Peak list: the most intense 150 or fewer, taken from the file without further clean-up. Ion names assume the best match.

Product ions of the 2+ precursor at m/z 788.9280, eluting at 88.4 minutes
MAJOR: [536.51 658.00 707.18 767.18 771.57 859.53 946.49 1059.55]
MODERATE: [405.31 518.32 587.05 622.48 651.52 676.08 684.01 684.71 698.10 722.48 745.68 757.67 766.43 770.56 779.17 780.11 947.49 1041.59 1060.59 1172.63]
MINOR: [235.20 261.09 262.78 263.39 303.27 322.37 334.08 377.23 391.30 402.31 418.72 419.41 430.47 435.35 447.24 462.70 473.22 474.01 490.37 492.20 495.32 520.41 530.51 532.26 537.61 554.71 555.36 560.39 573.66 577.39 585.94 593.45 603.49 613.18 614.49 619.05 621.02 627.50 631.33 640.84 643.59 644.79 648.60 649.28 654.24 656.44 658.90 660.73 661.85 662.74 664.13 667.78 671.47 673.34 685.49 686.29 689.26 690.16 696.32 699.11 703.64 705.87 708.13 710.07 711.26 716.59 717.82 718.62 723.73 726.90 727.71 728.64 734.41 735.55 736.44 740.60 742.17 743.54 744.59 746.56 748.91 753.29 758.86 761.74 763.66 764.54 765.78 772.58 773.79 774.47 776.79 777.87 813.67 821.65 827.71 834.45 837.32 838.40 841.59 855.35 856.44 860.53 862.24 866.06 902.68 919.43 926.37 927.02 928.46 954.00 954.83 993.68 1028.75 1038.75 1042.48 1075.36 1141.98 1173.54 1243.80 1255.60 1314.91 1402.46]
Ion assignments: y3 +LFR 435.35, y4 +T 536.51, y5 +D 651.52, y6 +A 722.48, y7 +H 859.53, y8 +S 946.49, y9 +I 1059.55, y10 +I 1172.63, y10²⁺ 587.05, y11 +A 1243.80, y11²⁺ 622.48, y12 +A 1314.91, y12²⁺ 658.00, y13²⁺ +V 707.18, b3 +YVA 334.08, b4 +A 405.31, b5 +I 518.32, b6 +I 631.33, b10 1041.59, b12 +TL 1255.60, y8-H2O 928.46, a2 235.20, a4 377.23, a5 490.37, a6 603.49, precursor-H2O²⁺ 780.11, y4 iso1 537.61, y7 iso1 860.53, y8 iso1 947.49, y9 iso1 1060.59, y10 iso1 1173.54
Ranked matches:
  YVAAIISHADTLFR: 0.99
PTMs: none | Formula: C73H113N19O20 | Calculated mass: 1575.8409 Da | Explained intensity: 50% | Bonds covered: 12 of 13 | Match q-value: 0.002 | Protein match: Serine/threonine-protein phosphatase T (PPT1, P53043) | Residues: 213-226 | Observed mass: 1575.841 Da | Stretches of unproven order: F13-R14

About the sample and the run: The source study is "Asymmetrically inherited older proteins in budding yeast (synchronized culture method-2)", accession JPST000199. Species sampled: Saccharomyces cerevisiae. Experimental condition: run type: fraction series; material: mother cells; time: one synchronized cell cycle from virgin G1 cells; fraction: 15. Digest: trypsin. Run on LTQ Orbitrap. Fragments were measured at unit resolution, so match them within 0.5 m/z.